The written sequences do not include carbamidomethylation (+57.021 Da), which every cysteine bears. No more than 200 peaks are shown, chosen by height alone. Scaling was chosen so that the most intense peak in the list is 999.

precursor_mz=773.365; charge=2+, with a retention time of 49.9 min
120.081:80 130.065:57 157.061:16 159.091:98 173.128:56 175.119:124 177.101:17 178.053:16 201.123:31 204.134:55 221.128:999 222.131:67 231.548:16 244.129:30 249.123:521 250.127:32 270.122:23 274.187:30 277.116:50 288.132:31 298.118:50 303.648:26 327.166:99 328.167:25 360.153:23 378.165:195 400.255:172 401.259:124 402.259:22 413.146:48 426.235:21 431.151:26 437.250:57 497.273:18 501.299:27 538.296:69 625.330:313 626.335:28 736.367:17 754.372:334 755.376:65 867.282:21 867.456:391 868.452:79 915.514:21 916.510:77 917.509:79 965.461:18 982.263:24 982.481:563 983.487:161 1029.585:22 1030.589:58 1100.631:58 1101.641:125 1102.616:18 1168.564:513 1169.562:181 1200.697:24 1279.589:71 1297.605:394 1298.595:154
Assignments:
y1+ +R 175.119
y2+ +V 274.187
y3+ +Y 437.250
y4+ +T 538.296
y5+ +S 625.330
y6+ +E 754.372
y7+ +L 867.456
y8+ +D 982.481
y9+ +W 1168.564
y10+ +E 1297.605
b2+ +TF 249.123
b3+ +E 378.165
y6-H2O+ 736.367
y8-NH3+ 965.461
y10-H2O+ 1279.589
b3-H2O+ 360.153
a2+ 221.128
int. FE 277.116
imm. F 120.081
imm. W 159.091
a2+ isotope 222.131
b2+ isotope 250.127
y5+ isotope 626.335
y6+ isotope 755.376
y7+ isotope 868.452
y8+ isotope 983.487
y9+ isotope 1169.562
Peptide matches:
  TFEWDLESTYVR [very strong, 99%]
Modified residues: none
Monoisotopic mass: 1544.7147 Da
Cleavages seen: 10 of 11
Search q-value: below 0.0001
Source protein: Aconitate hydratase A (RAM_25225, A0A9R0NZK6)
Residues: 670-681
Precursor neutral mass: 1544.715 Da
Residues the ladder does not order: T1-F2
Likely interfering peptide: SGVTVAISDVLTPVGK, 2+, precursor 771.94. Ions: y2+ 204.134, b3+ 244.129, y4+ 400.255, y5+ 501.299, y9+ 915.514

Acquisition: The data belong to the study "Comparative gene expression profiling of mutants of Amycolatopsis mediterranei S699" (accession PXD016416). Species: Amycolatopsis mediterranei S699. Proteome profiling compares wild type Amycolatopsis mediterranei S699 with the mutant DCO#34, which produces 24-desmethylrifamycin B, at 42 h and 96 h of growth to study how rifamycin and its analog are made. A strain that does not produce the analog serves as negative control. Recorded for this sample: material: cells. The peptides result from digestion with trypsin. Source instrument: Q Exactive.